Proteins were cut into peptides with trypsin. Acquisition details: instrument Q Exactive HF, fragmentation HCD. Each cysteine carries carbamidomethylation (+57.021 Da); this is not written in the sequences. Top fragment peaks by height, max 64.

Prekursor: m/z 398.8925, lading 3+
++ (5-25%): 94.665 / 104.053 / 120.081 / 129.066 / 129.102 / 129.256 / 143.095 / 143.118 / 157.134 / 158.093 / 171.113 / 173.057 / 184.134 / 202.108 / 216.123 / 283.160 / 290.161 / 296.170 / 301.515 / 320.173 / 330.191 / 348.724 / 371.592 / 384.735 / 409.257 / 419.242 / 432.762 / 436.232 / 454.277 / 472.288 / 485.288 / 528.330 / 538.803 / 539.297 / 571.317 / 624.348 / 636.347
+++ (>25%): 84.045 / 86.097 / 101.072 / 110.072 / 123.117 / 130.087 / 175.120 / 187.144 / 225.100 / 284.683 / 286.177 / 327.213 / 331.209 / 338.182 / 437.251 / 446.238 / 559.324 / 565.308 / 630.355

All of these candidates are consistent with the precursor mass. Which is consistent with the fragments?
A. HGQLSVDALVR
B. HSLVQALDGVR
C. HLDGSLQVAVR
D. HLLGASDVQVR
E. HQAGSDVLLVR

Result: B, HSLVQALDGVR. b and y ions that find a matching peak: 2 for A, 11 for B, 1 for C, 2 for D and 1 for E.

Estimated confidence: 99%
Marked peaks: 175.120 y_1, 331.209 y_3, 446.238 y_4, 559.324 y_5, 630.355 y_6, 225.100 b_2, 338.182 b_3, 437.251 b_4, 565.308 b_5, 283.160 b_5(2+), 636.347 b_6, 158.093 y_1-17, 320.173 b_3-18, 419.242 b_4-18, 409.257 a_4, 173.057 DG internal, 84.045 imm(Q-17), 86.097 imm(L/I), 101.072 imm(Q), 110.072 imm(H)